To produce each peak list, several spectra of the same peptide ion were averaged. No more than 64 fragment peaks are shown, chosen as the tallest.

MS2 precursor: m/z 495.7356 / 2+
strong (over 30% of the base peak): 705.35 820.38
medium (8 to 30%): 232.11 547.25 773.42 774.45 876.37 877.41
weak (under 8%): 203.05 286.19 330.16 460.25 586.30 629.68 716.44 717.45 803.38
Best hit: AVDSAWEGR (confident)
Modifications: none
Elemental formula: C42H63N13O15
Protein match: Endolytic murein transglycosylase (mltG, P28306)
Species: Escherichia coli
Ions assigned: 232.11 [y2]; 286.19 [b3]; 460.25 [y8++]; 547.25 [y4]; 705.35 [y6]; 803.38 [y7-NH3]; 820.38 [y7]

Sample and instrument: Sample organism: Escherichia coli. The data were collected using HCD fragmentation. The fragment scans are low resolution (about ±0.5 m/z).